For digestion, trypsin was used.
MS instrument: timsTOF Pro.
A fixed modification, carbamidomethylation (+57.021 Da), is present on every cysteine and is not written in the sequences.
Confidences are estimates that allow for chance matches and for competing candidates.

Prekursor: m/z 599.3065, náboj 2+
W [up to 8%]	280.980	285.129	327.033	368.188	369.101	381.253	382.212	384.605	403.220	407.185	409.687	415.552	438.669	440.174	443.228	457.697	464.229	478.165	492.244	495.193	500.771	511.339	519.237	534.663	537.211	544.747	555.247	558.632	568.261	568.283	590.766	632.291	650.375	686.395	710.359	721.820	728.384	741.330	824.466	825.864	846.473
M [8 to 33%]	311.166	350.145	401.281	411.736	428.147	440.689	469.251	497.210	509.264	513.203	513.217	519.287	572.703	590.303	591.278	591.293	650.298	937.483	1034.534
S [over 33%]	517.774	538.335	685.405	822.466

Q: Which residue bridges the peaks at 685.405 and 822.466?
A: The peaks are 137.061 apart, matching histidine (H) with residue mass 137.059.

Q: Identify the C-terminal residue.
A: R, arginine.

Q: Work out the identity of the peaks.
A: 401.281 y_3+ | 538.335 y_4+ | 685.405 y_5+ | 822.466 y_6+ | 411.736 y_6++ | 937.483 y_7+ | 469.251 y_7++ | 1034.534 y_8+ | 517.774 y_8++ | 513.203 b_4+ | 403.220 y_6-NH3++ | 509.264 y_8-NH3++ | 495.193 b_4-H2O+ | 590.303 parent-H2O++ | 285.129 internal-HF | 497.210 internal-PDHF | 537.211 internal-DHFH

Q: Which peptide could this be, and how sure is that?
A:
  YPDHFHLLR: 0.99

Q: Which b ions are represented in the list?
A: b4.

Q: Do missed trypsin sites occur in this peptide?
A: Count: 0.